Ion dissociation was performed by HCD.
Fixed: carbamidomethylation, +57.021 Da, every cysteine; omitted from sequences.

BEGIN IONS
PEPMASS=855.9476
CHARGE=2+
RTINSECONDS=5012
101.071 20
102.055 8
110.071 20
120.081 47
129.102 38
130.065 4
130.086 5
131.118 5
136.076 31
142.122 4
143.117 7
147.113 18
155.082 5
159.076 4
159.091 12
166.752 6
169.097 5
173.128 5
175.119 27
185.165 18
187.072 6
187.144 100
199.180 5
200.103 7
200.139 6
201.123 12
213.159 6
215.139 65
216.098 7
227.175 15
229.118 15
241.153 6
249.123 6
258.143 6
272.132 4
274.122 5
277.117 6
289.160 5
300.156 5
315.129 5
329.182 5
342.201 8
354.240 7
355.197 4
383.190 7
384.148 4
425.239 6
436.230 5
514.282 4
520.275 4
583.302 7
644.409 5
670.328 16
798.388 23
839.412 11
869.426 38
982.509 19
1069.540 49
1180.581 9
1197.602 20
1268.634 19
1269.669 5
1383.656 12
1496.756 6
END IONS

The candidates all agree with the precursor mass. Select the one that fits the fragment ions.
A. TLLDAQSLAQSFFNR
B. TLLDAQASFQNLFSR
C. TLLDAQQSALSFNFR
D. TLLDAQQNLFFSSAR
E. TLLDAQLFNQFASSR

(A)

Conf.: 0.99
Peak labels:
187.144,a2
215.139,b2
1069.540,y9
120.081,imm. F
869.426,y7
175.119,y1
798.388,y6
1197.602,y10
101.071,imm. Q
1268.634,y11
982.509,y8
670.328,y5
229.118,int(LD)
227.175,int(LL)
201.123,int(SL)
1383.656,y12
1180.581,y10-17
342.201,int(LLD)
200.103,int(AQ)
216.098,int(QS)
583.302,y4
1496.756,y13
425.239,b4-18
187.072,int(DA)
329.182,int(QSL)
199.180,int(LL-28)
315.129,int(DAQ)
289.160,y2
173.128,int(SL-28)
436.230,y3
300.156,int(LDA)
159.076,int(DA-28)
272.132,y2-17
514.282,b5